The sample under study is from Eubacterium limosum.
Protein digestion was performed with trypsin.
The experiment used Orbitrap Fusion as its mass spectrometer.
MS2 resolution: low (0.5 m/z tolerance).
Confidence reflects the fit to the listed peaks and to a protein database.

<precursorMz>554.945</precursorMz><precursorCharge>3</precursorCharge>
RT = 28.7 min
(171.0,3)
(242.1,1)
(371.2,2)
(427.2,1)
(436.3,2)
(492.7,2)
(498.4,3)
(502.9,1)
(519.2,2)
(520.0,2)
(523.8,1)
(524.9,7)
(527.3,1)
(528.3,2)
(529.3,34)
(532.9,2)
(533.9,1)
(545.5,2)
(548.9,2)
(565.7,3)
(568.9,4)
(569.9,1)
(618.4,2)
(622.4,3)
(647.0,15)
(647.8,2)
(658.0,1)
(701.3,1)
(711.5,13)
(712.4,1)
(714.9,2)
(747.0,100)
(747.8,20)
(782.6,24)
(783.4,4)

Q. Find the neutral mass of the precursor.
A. A neutral mass of 1661.813 Da follows from (m/z − 1.00728) × 3.

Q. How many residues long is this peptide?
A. Residue count: 16.

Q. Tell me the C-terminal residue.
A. Residue: lysine (K).

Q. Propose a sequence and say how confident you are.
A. VAAEGVVESYIHM[+15.9949]GGK [near certain, 99%]

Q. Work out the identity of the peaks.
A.
171.0,b2
498.4,y14+++
568.9,y10++
647.0,y12++
711.5,y13++
747.0,y14++
782.6,y15++

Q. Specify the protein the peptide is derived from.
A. Elongation factor Ts (tsf, A0AAC9QXP3), residues 53 to 68.

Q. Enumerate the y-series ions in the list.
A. y10, y12, y13, y14 and y15.